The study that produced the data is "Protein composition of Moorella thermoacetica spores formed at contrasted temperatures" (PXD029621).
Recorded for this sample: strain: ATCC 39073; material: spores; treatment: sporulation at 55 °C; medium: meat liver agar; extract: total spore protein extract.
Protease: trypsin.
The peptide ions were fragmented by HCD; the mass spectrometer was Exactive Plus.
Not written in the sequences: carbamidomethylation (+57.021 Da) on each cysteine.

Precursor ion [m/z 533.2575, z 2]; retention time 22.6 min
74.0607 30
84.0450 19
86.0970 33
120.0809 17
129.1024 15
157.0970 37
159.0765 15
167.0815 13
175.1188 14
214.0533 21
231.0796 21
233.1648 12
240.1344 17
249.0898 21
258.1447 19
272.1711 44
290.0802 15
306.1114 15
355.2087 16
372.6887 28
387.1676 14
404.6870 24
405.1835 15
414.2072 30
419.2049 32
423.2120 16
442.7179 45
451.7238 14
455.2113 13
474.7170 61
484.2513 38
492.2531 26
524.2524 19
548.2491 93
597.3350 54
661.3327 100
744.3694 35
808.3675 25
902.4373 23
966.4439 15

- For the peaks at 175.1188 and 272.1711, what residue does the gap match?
  Taking the difference yields 97.0523, in agreement with proline (P), residue mass 97.0528.

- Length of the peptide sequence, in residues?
  Its length is 9 residues.

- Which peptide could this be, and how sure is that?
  {"VGTM(+15.99)IEM(+15.99)PR": "99%"}

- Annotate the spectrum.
  imm. T 74.0607
imm. E-H2O 84.0450
imm. L/I 86.0970
a2 129.1024
b2 157.0970
internal GT 159.0765
y1 175.1188
internal TM(+15.99)-H2O 231.0796
b3-H2O 240.1344
internal TM(+15.99) 249.0898
b3 258.1447
y2 272.1711
internal GTM(+15.99) 306.1114
y3-CH4SO 355.2087
y6-CH4SO++ 372.6887
b4-H2O 387.1676
y6++ 404.6870
b4 405.1835
y3 419.2049
y7-CH4SO++ 423.2120
y7++ 455.2113
y8-H2O++ 474.7170
y4-CH4SO 484.2513
p-H2O++ 524.2524
y4 548.2491
y5-CH4SO 597.3350
y5 661.3327
y6-CH4SO 744.3694
y6 808.3675
y8-CH4SO 902.4373
y8 966.4439

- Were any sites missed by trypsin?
  No missed sites.

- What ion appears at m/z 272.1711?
  m/z 272.1711 is labelled y2, which refers to the last 2 residues (PR), charge 1+.

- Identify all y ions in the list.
  y1, y2, y3, y4, y5, y6, y7 and y8.

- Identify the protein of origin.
  Pyruvate, phosphate dikinase (Moth_0607, Q2RKV2), residues 746 to 754; the same sequence is also encoded elsewhere (other genes: 1).